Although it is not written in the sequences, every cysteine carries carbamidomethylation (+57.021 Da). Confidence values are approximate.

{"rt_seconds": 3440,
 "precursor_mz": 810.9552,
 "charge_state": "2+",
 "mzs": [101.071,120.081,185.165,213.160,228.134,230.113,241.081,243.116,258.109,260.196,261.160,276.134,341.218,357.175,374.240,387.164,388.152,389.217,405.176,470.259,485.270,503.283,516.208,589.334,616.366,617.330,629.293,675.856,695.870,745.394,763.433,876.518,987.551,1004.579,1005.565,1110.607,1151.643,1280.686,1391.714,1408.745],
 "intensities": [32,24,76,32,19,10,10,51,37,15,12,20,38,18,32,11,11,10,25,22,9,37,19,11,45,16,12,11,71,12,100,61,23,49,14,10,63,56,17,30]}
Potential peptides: {"LVQEFQIFLENLK": 0.99}
PTMs: none; Formula: C77H121N17O21; Intensity explained: 86%; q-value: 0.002; Observed mass: 1619.896 Da; Termini: one end was not made by the enzyme
Explained peaks: 260.20 = y2 +LK, 374.24 = y3 +N, 503.28 = y4 +E, 616.37 = y5 +L, 763.43 = y6 +F, 876.52 = y7 +I, 1004.58 = y8 +Q, 1151.64 = y9 +F, 1280.69 = y10 +E, 1408.75 = y11 +Q, 213.16 = b2 +LV, 341.22 = b3 +Q, 470.26 = b4 +E, 617.33 = b5 +F, 745.39 = b6 +Q, 485.27 = y4-H2O, 1391.71 = y11-NH3, 695.87 = y11-H2O++, 185.17 = a2, 589.33 = a5, 228.13 = int(VQ), 230.11 = int(QE-CO), 258.11 = int(QE), 261.16 = int(IF), 276.13 = int(FQ), 357.18 = int(VQE), 387.16 = int(QEF-H2O), 389.22 = int(FQI), 405.18 = int(QEF), 101.07 = immonium Q, 120.08 = immonium F

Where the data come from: Sample details: run type: standard; material: synthetic tryptic peptide pool. Fragmentation by HCD; spectra measured on Orbitrap Fusion ETD. Origin: chemical peptide synthesis.